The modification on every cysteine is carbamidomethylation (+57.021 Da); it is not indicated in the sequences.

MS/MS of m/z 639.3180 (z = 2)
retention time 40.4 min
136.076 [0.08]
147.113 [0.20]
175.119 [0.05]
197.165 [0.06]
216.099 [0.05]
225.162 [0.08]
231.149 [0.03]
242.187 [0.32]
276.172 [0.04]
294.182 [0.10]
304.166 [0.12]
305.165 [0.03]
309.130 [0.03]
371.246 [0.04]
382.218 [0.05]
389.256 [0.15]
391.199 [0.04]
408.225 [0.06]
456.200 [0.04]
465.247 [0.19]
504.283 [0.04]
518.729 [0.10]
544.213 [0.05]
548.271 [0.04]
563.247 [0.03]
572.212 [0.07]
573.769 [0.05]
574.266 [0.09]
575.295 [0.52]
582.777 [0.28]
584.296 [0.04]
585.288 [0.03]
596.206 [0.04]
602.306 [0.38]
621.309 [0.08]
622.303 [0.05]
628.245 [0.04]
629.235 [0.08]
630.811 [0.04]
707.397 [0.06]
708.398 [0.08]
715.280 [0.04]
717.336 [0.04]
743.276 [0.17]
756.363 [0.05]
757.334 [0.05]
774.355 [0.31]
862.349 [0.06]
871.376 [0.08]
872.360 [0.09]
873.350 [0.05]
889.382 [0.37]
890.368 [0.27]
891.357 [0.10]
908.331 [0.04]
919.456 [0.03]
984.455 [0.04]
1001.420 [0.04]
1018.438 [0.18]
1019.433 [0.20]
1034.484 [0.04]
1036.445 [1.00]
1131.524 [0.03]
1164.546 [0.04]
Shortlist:
1. LKFDGDHGNFK - firm
Formula: C58H84N16O17
Precursor error: +1.1 ppm
Share of listed intensity explained: 64%
Backbone bonds with an ion: 10 of 10
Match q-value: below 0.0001
Protein's organism: Bombyx mori
Residues whose order the peaks leave open: none
Peaks accounted for:
147.11 → y1
225.16 → b2-NH3
242.19 → b2
276.17 → y2-H2O
294.18 → y2
309.13 → int(HGN)
371.25 → b3-H2O
389.26 → b3
391.20 → y3-NH3
408.23 → y3
456.20 → int(HGNF)
465.25 → y4
504.28 → b4
518.73 → y9++
573.77 → y10-H2O++
574.27 → y10-NH3++
582.78 → y10++
602.31 → y5
630.81 → precursor-NH3++
717.34 → y6
757.33 → y7-NH3
774.36 → y7
871.38 → y8-H2O
872.36 → y8-NH3
889.38 → y8
984.46 → b9
1018.44 → y9-H2O
1019.43 → y9-NH3
1036.45 → y9
1131.52 → b10
1164.55 → y10

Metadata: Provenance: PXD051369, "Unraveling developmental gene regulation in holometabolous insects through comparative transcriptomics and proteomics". Organism(s): Bombyx mori. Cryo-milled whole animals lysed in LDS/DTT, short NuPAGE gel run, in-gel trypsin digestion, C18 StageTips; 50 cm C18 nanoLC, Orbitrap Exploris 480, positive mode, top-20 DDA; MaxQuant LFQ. Sample conditions: material: whole animal; time: pupa, day 3 post-pupation; stage: pupa. enzyme=trypsin. Fragmentation by HCD; spectra measured on Orbitrap Exploris 480.